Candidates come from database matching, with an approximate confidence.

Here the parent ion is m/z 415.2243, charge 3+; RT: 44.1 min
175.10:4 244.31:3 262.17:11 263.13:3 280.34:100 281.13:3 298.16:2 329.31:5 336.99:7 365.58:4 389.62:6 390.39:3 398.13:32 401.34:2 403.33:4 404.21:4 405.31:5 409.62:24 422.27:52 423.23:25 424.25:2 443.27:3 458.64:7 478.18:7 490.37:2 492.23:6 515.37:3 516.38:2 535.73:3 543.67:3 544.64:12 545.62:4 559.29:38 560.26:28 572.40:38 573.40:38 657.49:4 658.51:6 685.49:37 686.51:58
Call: [TMT6plex]-VWGLHC[Carbamidomethyl]SR
Confidence in the match: near certain, 99%
Modifications: a TMT 6/10/11-plex tag on the N-terminus and carbamidomethylation on C6 | Formula: C52[13C]4H87N16[15N]O13S | Matched intensity: 53% | Protein: Transducin beta-like protein 3 (TBL3, Q12788) | Protein's organism: Homo sapiens
Fragment assignments:
  280.34 y_4++
  422.27 y_3
  559.29 y_4
  572.40 b_3
  685.49 b_4
  409.62 parent-H2O+++
  262.17 y_2
  329.31 b_1
  175.10 y_1
  404.21 y_3-H2O
  515.37 b_2

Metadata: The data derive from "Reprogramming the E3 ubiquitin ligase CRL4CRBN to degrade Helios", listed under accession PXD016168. Material from Homo sapiens was analysed. Experimental condition: run type: fraction series; strain: Jurkat; material: cells; health: T-cell acute lymphoblastic leukemia cell line; time: 4 hours; tmt channels: vehicle (DMSO) x3, ALV1 1 µM, ALV2 1 µM; fraction: 19. Cleavage enzyme: trypsin. MS instrument: Orbitrap Fusion Lumos | fragmentation: CID. Fragments were measured at unit resolution, so match them within 0.5 m/z.